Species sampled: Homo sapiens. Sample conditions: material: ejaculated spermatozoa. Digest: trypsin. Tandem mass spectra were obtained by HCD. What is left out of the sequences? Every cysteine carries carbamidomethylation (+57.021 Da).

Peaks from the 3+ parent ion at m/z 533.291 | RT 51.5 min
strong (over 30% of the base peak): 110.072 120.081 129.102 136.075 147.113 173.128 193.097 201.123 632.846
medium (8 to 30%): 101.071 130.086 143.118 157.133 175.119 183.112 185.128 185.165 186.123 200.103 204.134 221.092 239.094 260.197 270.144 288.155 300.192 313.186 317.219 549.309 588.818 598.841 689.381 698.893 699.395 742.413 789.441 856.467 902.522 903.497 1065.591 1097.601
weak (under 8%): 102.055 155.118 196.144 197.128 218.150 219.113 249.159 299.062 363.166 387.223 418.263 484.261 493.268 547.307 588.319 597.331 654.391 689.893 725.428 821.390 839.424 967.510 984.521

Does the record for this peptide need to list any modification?
No reportable modification.

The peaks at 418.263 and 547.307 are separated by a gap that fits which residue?
Gap 129.044: glutamate (E), residue mass 129.043.

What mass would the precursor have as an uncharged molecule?
Take the m/z, subtract 1.00728, multiply what remains by 3, and you get 1596.851 Da.

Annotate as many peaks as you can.
mz,ion
147.113,y1
204.134,y2
317.219,y3
418.263,y4
547.307,y5
789.441,y7
902.522,y8
1065.591,y9
597.331,y10++
632.846,y11++
689.381,y12++
221.092,b2
129.102,y1-H2O
130.086,y1-NH3
186.123,y2-H2O
300.192,y3-NH3
201.123,y4-NH3++
588.319,y10-H2O++
588.818,y10-NH3++
193.097,a2
157.133,internal-IA-CO
185.128,internal-IA
200.103,internal-AQ
313.186,internal-IAQ
363.166,internal-AQY
101.071,immonium Q
102.055,immonium E
136.075,immonium Y

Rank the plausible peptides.
GYIAQYLNKETIGK, 0.99

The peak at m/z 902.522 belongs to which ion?
What appears at m/z 902.522 is y8, namely the last 8 residues (LNKETIGK), charge 1+.

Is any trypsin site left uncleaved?
1, namely after K9.

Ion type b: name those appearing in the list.
b2.